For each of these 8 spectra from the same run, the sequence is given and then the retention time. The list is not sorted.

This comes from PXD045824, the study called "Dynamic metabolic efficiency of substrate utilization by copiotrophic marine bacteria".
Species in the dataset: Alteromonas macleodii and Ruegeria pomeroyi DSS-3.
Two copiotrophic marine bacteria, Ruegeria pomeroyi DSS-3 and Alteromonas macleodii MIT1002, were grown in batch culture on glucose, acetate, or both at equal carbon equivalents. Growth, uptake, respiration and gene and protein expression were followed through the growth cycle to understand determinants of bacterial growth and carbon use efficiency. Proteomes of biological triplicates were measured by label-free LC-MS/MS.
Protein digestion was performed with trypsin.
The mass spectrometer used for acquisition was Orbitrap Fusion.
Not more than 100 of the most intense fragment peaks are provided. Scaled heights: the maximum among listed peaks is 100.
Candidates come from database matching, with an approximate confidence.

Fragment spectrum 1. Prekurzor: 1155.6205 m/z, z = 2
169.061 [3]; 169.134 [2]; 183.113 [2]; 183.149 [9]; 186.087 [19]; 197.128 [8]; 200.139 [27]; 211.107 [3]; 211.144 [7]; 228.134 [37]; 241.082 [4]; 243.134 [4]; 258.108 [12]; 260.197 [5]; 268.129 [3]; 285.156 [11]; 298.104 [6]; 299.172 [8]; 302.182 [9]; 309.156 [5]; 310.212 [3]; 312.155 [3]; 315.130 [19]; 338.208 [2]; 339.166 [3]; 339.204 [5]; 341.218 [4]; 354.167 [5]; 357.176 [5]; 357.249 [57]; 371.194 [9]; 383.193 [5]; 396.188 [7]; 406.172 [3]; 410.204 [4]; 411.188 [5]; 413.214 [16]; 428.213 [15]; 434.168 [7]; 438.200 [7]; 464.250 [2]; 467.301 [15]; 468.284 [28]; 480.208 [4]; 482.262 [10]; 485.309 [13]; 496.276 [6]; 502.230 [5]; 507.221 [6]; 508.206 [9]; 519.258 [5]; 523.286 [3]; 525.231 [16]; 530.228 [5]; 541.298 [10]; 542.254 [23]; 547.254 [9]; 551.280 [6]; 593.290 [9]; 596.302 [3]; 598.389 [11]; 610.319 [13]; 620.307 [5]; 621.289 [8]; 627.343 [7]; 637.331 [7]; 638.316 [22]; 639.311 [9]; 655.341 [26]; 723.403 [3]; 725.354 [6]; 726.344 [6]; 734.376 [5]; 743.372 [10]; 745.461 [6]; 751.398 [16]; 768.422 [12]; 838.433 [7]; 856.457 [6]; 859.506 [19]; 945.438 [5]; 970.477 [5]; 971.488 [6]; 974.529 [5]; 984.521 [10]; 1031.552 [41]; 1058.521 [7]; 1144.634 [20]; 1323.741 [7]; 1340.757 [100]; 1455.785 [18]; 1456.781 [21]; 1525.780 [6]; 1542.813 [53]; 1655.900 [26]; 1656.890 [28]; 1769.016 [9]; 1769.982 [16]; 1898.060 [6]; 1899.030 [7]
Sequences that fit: {"NLGQELLSDPVIGDNFIQPLK": "99%"}
Identified fragments: [(169.134, "int. PV-CO"), (183.149, "int. PL-CO"), (186.087, "int. GQ"), (197.128, "int. PV"), (200.139, "a2"), (211.107, "b2-NH3"), (211.144, "int. PL"), (228.134, "b2"), (243.134, "int. EL"), (258.108, "int. QE"), (260.197, "y2"), (268.129, "b3-NH3"), (285.156, "b3"), (299.172, "int. LGQ"), (310.212, "int. PVI"), (312.155, "int. DPV"), (315.130, "int. GQE"), (339.204, "int. IQP"), (357.249, "y3"), (371.194, "int. QEL"), (396.188, "b4-NH3"), (413.214, "b4"), (428.213, "int. LGQE"), (434.168, "int. GDNF"), (467.301, "y4-H2O"), (468.284, "y4-NH3"), (482.262, "int. PVIGD"), (485.309, "y4"), (525.231, "b5-NH3"), (542.254, "b5"), (596.302, "int. PVIGDN"), (598.389, "y5"), (627.343, "a6"), (637.331, "b6-H2O"), (638.316, "b6-NH3"), (655.341, "b6"), (745.461, "y6"), (751.398, "b7-NH3"), (768.422, "b7"), (838.433, "b8-NH3"), (859.506, "y7"), (970.477, "b9"), (971.488, "b9 isotope"), (974.529, "y8"), (1031.552, "y9"), (1144.634, "y10"), (1323.741, "y12-NH3"), (1340.757, "y12"), (1455.785, "y13"), (1456.781, "y13 isotope"), (1525.780, "y14-NH3"), (1542.813, "y14"), (1655.900, "y15"), (1656.890, "y15 isotope")]
Recorded at 130.5 min

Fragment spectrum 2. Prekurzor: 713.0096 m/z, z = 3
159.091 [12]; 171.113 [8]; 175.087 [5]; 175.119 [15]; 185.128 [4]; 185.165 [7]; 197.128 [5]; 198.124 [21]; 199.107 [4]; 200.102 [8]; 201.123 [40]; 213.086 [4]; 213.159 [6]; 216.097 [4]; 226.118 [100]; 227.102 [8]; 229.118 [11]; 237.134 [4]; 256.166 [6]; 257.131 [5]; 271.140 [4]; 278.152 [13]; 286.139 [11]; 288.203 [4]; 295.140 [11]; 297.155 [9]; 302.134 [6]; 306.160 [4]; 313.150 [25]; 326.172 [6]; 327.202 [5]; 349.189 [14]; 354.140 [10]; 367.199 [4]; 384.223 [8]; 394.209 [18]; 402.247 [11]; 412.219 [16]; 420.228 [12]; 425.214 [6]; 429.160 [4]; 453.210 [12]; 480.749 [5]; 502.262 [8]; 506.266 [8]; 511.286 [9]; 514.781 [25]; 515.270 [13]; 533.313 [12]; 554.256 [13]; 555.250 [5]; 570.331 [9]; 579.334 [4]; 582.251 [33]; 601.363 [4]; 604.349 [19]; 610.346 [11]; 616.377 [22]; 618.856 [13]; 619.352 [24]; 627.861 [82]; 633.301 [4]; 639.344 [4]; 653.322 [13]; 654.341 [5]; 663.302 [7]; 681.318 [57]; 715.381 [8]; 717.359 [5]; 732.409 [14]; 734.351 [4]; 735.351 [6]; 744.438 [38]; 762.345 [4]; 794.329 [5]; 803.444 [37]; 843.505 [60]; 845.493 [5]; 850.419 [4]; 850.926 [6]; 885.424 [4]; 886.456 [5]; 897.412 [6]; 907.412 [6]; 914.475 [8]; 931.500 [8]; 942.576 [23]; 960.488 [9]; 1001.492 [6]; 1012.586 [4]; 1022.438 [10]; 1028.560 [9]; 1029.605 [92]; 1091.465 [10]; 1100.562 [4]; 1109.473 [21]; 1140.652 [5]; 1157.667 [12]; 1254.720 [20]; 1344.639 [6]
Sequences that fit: {"DITDHVPEDSPQAQALAAMK": "99%"}
Identified fragments: [(201.123, "a2"), (229.118, "b2"), (256.166, "int. ALA"), (271.140, "int. AQA"), (278.152, "y2"), (295.140, "int. SPQ-H2O"), (297.155, "int. PQA"), (313.150, "int. SPQ"), (326.172, "int. VPE"), (327.202, "int. ALAA"), (349.189, "y3"), (354.140, "int. TDH"), (384.223, "int. AQAL"), (420.228, "y4"), (425.214, "int. PQAQ"), (429.160, "int. PEDS"), (453.210, "int. TDHV"), (506.266, "y10-NH3++"), (514.781, "y10++"), (533.313, "y5"), (554.256, "a5"), (582.251, "b5"), (604.349, "y6"), (653.322, "a6"), (663.302, "b6-H2O"), (681.318, "b6"), (715.381, "y7-NH3"), (732.409, "y7"), (803.444, "y8"), (907.412, "b8"), (914.475, "y9-NH3"), (931.500, "y9"), (1022.438, "b9"), (1028.560, "y10"), (1091.465, "b10-H2O"), (1109.473, "b10")]
Likely co-fragmented peptide: AVPQSVVQTINIR/2 at m/z 712.91, with b2 171.113, y1 175.119, y2 288.203, y3 402.247, y5 616.377, y6 744.438, y7 843.505, y8 942.576, y9 1029.605, y10 1157.667, y11 1254.720
Recorded at 87.3 min

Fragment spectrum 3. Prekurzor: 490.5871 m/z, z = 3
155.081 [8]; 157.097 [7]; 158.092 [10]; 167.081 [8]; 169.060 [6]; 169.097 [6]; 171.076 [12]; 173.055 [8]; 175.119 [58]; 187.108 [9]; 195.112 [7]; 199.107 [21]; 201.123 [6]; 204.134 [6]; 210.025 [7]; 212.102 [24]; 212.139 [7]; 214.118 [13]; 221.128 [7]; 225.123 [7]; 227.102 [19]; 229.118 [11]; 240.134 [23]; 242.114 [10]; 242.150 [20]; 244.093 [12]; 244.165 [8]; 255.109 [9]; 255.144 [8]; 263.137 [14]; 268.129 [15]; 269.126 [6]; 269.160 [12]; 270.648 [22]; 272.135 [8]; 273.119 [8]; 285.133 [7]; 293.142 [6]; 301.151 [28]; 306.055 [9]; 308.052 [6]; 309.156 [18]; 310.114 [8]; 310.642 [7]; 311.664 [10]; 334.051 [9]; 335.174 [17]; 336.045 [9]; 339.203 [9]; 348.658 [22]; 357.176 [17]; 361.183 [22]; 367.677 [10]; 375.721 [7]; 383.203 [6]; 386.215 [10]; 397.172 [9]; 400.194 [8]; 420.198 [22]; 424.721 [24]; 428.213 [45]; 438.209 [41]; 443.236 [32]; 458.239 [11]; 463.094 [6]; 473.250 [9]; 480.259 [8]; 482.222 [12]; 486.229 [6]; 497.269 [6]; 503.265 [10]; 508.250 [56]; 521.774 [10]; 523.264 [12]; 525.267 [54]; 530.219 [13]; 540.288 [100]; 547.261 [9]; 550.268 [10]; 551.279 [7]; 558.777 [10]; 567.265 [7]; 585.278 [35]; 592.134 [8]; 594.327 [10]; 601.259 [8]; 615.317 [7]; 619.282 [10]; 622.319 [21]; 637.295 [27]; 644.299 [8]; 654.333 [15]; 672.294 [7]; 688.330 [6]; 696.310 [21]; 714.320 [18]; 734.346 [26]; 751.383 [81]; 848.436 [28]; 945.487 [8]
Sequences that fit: {"LQDAPPPPNPGGGPR": "99%"}
Identified fragments: [(155.081, "int. PG"), (158.092, "y1-NH3"), (169.097, "int. AP"), (175.119, "y1"), (195.112, "int. PP"), (212.102, "int. PN"), (225.123, "b2-NH3"), (242.150, "b2"), (244.093, "int. QD"), (255.144, "y2-NH3"), (269.126, "int. NPG"), (270.648, "y6++"), (309.156, "int. PPN"), (357.176, "b3"), (386.215, "y4"), (424.721, "y9++"), (428.213, "b4"), (443.236, "y5"), (473.250, "y10++"), (497.269, "a5"), (521.774, "y11++"), (523.264, "y6-NH3"), (525.267, "b5"), (540.288, "y6"), (594.327, "a6"), (622.319, "b6"), (654.333, "y7"), (751.383, "y8"), (848.436, "y9"), (945.487, "y10")]
Recorded at 50.7 min

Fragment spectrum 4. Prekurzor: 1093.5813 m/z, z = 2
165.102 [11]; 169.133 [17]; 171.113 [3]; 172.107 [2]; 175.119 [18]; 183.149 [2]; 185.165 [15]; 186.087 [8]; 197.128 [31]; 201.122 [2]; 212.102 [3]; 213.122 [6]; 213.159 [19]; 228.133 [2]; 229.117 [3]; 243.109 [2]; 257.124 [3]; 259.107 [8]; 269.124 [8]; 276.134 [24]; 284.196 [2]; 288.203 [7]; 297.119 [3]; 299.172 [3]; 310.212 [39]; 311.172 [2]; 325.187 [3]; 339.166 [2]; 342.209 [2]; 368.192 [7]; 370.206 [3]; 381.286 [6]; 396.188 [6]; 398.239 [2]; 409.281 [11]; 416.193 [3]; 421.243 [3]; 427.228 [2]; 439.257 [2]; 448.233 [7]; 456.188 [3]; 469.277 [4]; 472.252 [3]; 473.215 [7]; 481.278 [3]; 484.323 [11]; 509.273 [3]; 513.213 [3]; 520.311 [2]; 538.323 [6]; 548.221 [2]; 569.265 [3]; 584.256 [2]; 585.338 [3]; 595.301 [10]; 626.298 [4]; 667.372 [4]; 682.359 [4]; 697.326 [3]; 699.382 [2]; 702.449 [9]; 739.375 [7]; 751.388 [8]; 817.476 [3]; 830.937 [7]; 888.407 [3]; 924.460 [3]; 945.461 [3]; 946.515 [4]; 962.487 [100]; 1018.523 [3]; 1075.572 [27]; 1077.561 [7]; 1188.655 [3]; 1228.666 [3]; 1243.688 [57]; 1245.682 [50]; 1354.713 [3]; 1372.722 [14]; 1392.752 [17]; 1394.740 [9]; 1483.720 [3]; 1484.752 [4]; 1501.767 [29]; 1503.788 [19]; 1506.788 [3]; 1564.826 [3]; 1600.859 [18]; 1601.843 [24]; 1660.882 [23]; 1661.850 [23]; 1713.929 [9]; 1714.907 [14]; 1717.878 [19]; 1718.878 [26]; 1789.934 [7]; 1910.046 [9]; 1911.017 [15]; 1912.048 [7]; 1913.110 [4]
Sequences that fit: {"VIANAGPGNFGLLPNGVFC(cam)LR": "99%"}
Identified fragments: [(175.119, "y1"), (185.165, "a2"), (212.102, "int. GPG"), (213.159, "b2"), (243.109, "int. NAG"), (257.124, "int. ANA"), (269.124, "int. PGN"), (284.196, "b3"), (288.203, "y2"), (299.172, "int. IAN"), (325.187, "int. LPN"), (368.192, "int. PNGV"), (370.206, "int. IANA"), (398.239, "b4"), (416.193, "int. PGNF"), (448.233, "y3"), (469.277, "b5"), (473.215, "int. PGNFG"), (509.273, "b6-NH3"), (595.301, "y4"), (751.388, "y6"), (830.937, "y15++"), (924.460, "b10-NH3"), (945.461, "y8-NH3"), (962.487, "y8"), (1075.572, "y9"), (1188.655, "y10"), (1245.682, "y11"), (1392.752, "y12"), (1506.788, "y13"), (1717.878, "y16"), (1718.878, "y16 isotope")]
Likely co-fragmented peptide: FQPVLVEEPTVEDTISILR/2 at m/z 1093.09, with b2 276.134, b4 472.252, b5 585.338, y6 702.449, y7 817.476, y8 946.515, y11 1243.688, y12 1372.722, y13 1501.767, y15 1713.929, y17 1910.046
Recorded at 128.1 min

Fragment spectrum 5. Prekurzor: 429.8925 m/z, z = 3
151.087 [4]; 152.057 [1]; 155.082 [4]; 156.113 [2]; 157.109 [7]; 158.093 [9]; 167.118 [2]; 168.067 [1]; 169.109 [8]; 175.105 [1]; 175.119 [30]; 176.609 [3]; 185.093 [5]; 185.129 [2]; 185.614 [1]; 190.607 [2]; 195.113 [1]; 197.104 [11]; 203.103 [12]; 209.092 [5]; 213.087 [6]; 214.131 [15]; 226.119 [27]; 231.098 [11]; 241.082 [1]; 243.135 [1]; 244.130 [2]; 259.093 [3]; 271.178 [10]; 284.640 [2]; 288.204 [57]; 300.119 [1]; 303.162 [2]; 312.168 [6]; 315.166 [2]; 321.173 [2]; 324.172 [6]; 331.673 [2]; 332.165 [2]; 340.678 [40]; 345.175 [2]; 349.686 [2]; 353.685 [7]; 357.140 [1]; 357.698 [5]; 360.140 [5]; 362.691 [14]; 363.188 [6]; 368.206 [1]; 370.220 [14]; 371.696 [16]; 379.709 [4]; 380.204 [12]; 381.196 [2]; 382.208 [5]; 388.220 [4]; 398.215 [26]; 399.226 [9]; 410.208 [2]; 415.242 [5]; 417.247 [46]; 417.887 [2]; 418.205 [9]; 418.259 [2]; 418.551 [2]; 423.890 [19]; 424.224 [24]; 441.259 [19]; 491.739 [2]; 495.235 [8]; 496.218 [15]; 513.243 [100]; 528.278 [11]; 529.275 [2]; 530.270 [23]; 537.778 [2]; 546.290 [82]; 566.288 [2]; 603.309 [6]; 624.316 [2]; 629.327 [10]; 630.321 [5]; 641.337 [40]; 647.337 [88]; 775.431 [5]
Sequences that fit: {"RGPSDKTEELR": "99%"}
Identified fragments: [(155.082, "int. GP"), (157.109, "y1-H2O"), (158.093, "y1-NH3"), (175.119, "y1"), (185.093, "int. PS"), (190.607, "b4-H2O++"), (197.104, "b2-NH3"), (203.103, "int. TE-CO"), (213.087, "int. TE-H2O"), (214.131, "b2"), (231.098, "int. TE"), (241.082, "int. EE-H2O"), (243.135, "int. EL"), (244.130, "int. DK"), (259.093, "int. EE"), (271.178, "y2-NH3"), (288.204, "y2"), (300.119, "int. PSD"), (312.168, "b6-H2O++"), (315.166, "y5-H2O++"), (321.173, "b6++"), (324.172, "y5++"), (345.175, "int. DKT"), (357.140, "int. GPSD"), (360.140, "int. TEE"), (362.691, "b7-H2O++"), (370.220, "a4"), (371.696, "b7++"), (379.709, "y6-NH3++"), (380.204, "b4-H2O"), (388.220, "y6++"), (398.215, "b4"), (417.247, "y3"), (423.890, "precursor-H2O+++"), (424.224, "precursor-H2O+++ isotope"), (491.739, "b9-H2O++"), (495.235, "b5-H2O"), (496.218, "b5-NH3"), (513.243, "b5"), (528.278, "y4-H2O"), (537.778, "y9++"), (546.290, "y4"), (566.288, "y10++"), (624.316, "b6-NH3"), (629.327, "y5-H2O"), (641.337, "b6"), (647.337, "y5"), (775.431, "y6")]
Recorded at 31.5 min

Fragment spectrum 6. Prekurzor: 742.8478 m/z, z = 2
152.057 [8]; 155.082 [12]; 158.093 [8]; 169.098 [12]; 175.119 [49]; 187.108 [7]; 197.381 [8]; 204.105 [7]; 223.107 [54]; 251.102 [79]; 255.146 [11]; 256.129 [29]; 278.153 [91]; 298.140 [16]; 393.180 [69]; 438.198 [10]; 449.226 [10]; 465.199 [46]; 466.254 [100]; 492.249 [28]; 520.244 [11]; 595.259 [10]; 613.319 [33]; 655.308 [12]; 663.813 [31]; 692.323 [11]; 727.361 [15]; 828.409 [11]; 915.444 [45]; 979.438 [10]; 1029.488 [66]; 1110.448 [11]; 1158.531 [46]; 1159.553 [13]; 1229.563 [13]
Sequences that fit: {"TGPAENSTNFPGHR": "99%"}
Identified fragments: [(155.082, "int. GP"), (158.093, "y1-NH3"), (169.098, "int. PA"), (175.119, "y1"), (256.129, "b3"), (298.140, "int. PAE"), (438.198, "b5-H2O"), (449.226, "y4-NH3"), (466.254, "y4"), (613.319, "y5"), (655.308, "y12-NH3++"), (663.813, "y12++"), (692.323, "y13++"), (727.361, "y6"), (828.409, "y7"), (915.444, "y8"), (1029.488, "y9"), (1158.531, "y10"), (1229.563, "y11")]
Recorded at 43.6 min

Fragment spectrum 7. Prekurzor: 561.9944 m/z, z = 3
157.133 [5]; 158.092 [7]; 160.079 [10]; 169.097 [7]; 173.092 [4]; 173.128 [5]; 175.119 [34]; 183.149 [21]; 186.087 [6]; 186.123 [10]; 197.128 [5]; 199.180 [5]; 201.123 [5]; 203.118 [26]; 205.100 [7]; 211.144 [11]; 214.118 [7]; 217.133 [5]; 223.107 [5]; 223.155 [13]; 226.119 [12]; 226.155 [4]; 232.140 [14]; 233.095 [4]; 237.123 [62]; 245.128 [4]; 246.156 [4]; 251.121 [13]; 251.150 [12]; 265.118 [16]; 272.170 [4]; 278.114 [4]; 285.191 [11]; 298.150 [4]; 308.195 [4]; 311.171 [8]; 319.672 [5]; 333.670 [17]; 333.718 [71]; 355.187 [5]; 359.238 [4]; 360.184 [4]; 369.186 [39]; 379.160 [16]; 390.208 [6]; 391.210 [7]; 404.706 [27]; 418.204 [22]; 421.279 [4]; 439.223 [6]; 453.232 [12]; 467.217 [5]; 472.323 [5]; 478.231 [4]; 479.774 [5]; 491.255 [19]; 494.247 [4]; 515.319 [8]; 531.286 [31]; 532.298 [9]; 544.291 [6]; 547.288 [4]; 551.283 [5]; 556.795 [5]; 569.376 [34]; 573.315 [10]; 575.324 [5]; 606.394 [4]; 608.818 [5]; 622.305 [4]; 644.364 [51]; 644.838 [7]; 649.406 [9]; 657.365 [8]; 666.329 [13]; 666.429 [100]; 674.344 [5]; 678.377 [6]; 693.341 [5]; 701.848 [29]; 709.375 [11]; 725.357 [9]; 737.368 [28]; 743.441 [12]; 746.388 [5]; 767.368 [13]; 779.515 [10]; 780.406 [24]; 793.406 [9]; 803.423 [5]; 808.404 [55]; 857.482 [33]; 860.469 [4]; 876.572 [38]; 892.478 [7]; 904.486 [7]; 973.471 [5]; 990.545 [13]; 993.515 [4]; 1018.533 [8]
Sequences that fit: {"HRAETAAAPLPPLLAR": "99%"}
Identified fragments: [(158.092, "y1-NH3"), (169.097, "int. AP"), (173.092, "int. TA"), (175.119, "y1"), (183.149, "int. PL-CO"), (211.144, "int. PL"), (214.118, "int. AAA"), (246.156, "y2"), (285.191, "y5++"), (298.150, "b5++"), (308.195, "int. PLP"), (311.171, "int. AAAP"), (333.670, "b6++"), (333.718, "y6++"), (359.238, "y3"), (360.184, "b7-H2O++"), (369.186, "b7++"), (404.706, "b8++"), (421.279, "int. LPPL"), (453.232, "b9++"), (472.323, "y4"), (494.247, "b4"), (569.376, "y5"), (649.406, "y6-NH3"), (666.329, "b6"), (666.429, "y6"), (709.375, "a7"), (737.368, "b7"), (779.515, "y7"), (780.406, "a8"), (808.404, "b8"), (876.572, "y8"), (990.545, "a10"), (1018.533, "b10")]
Recorded at 75.7 min

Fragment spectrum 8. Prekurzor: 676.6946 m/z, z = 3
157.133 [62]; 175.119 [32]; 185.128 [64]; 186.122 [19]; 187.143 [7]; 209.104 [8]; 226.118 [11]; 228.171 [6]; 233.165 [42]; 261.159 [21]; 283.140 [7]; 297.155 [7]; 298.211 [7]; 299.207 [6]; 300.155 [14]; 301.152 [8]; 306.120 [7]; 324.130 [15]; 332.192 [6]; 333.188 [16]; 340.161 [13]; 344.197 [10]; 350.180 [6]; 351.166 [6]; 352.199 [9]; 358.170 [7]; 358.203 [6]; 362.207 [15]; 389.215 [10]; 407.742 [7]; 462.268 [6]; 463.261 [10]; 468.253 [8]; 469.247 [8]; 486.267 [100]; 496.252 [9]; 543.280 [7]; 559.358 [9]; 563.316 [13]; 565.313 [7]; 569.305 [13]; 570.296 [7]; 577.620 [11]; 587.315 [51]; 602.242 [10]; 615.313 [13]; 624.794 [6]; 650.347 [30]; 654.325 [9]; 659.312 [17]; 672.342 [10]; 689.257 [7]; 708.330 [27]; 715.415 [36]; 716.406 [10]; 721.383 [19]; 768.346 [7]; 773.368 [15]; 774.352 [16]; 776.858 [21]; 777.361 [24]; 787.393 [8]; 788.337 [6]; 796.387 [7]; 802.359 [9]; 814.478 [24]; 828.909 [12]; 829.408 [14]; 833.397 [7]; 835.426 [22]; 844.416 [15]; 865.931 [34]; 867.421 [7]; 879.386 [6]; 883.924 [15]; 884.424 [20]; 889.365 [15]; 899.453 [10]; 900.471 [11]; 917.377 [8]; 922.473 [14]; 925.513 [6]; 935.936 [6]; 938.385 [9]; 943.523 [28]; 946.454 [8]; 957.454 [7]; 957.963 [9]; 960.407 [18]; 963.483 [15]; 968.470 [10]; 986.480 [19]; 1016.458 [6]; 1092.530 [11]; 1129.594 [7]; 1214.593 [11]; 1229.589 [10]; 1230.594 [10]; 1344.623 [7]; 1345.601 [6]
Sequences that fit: {"ALIGKDEGDSVEVKTPGGQK": "90%"}
Identified fragments: [(157.133, "a2"), (185.128, "b2"), (186.122, "int. GK"), (228.171, "int. VK"), (233.165, "b5-H2O++"), (298.211, "b3"), (299.207, "int. IGK"), (301.152, "int. GKD"), (332.192, "y3"), (340.161, "int. PGGQ"), (358.203, "y7++"), (389.215, "y4"), (407.742, "y8++"), (463.261, "y9-H2O++"), (469.247, "y5-NH3"), (486.267, "y5"), (543.280, "b11++"), (565.313, "y11++"), (569.305, "y6-H2O"), (570.296, "y6-NH3"), (577.620, "y17+++"), (587.315, "y6"), (615.313, "y18+++"), (715.415, "y7"), (721.383, "b14++"), (773.368, "y15++"), (814.478, "y8"), (828.909, "y16-NH3++"), (829.408, "y16-NH3++ isotope"), (865.931, "y17++"), (899.453, "b9"), (922.473, "y18++"), (925.513, "y9-H2O"), (943.523, "y9"), (968.470, "b10-H2O"), (986.480, "b10"), (1214.593, "b12")]
Likely co-fragmented peptide: IFTLHADHEQNASTSTVR/3 at m/z 676.34, with y1 175.119, b2 261.159, b3 362.207, y4 462.268, y5 563.316, y6 650.347, y8 835.426, y9 963.483, y10 1092.530, y11 1229.589, y12 1344.623
Recorded at 57.1 min